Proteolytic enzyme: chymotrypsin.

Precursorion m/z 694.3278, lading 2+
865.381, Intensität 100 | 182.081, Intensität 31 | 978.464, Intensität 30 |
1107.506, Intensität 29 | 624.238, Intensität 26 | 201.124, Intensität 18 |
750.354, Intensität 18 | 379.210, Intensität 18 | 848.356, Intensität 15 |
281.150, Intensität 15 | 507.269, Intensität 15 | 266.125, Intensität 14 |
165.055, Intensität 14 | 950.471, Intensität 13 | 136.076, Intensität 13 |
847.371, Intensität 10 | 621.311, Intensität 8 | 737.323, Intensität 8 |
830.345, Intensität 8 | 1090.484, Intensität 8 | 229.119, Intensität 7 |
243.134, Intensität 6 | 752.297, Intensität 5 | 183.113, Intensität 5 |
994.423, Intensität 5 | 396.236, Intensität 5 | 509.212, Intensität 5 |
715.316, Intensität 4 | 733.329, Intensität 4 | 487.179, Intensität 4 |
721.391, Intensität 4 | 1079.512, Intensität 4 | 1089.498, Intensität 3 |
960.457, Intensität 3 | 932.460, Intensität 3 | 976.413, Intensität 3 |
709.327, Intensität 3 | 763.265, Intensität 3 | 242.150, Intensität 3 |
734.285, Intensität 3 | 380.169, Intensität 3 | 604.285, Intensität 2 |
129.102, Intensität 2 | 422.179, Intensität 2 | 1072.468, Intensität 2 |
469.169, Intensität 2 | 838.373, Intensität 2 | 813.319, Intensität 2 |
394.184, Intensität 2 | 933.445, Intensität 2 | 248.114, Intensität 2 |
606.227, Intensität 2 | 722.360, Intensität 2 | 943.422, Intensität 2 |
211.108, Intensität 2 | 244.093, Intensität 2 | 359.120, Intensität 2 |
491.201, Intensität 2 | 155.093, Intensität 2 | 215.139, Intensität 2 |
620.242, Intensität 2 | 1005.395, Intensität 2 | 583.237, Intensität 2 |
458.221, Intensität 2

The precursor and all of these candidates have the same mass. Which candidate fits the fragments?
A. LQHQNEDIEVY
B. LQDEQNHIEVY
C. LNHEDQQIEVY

A, LQHQNEDIEVY.

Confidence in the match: 0.99
Peaks accounted for:
  865.38 b(7)
  182.08 y(1)
  978.46 b(8)
  1107.51 b(9)
  201.12 int DI-CO
  750.35 b(6)
  379.21 b(3)
  848.36 b(7)-NH3
  281.15 y(2)
  507.27 b(4)
  266.13 int QH
  950.47 a(8)
  136.08 Imm-Y
  847.37 b(7)-H2O
  621.31 b(5)
  1090.48 b(9)-NH3
  229.12 int DI
  243.13 int IE
  509.21 int HQNE
  733.33 b(6)-NH3
  487.18 int QNED
  1079.51 a(9)
  1089.50 b(9)-H2O
  960.46 b(8)-H2O
  242.15 b(2)
  380.17 int HQN
  604.29 b(5)-NH3
  394.18 int QHQ
  722.36 a(6)
  244.09 int NE
  359.12 int NED
  215.14 int IE-CO